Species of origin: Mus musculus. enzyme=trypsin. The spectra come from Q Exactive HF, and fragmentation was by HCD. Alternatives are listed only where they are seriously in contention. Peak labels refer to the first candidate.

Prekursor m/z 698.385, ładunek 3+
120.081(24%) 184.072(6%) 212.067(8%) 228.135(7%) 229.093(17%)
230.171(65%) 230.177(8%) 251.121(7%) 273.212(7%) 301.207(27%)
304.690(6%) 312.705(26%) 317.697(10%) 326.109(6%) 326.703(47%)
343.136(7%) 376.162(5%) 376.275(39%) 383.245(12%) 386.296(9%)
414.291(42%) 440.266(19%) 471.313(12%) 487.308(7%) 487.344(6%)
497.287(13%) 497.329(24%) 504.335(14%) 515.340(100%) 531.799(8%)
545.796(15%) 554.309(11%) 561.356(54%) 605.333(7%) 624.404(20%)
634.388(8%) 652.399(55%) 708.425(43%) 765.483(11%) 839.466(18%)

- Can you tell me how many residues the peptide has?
  14 residues in total.

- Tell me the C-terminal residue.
  Residue: lysine (K).

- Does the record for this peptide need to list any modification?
  Yes, report a TMT 6/10/11-plex tag on the N-terminus and a TMT 6/10/11-plex tag on K14.

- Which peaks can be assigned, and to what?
  - 376.275: y1+ +K[TMT6plex]
- 504.335: y2+ +Q
- 561.356: y3+ +G
- 708.425: y4+ +F
- 839.466: y5+ +M
- 301.207: b1+ +[TMT6plex]-A
- 414.291: b2+ +I
- 515.340: b3+ +T
- 652.399: b4+ +H
- 326.703: b4++
- 765.483: b5+ +L
- 383.245: b5++
- 440.266: b6++ +N
- 497.287: b7++ +N
- 554.309: b8++ +N
- 487.308: y2-NH3+
- 497.329: b3-H2O+
- 634.388: b4-H2O+
- 317.697: b4-H2O++
- 545.796: b8-NH3++
- 273.212: a1+
- 386.296: a2+
- 487.344: a3+
- 624.404: a4+
- 228.135: int LN
- 229.093: int NN
- 343.136: int NNN
- 376.162: int NNF
- 120.081: immonium F
- 230.171: cleaved tag

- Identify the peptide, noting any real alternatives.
  [TMT6plex]-AITHLNNNFMFGQK[TMT6plex] - firm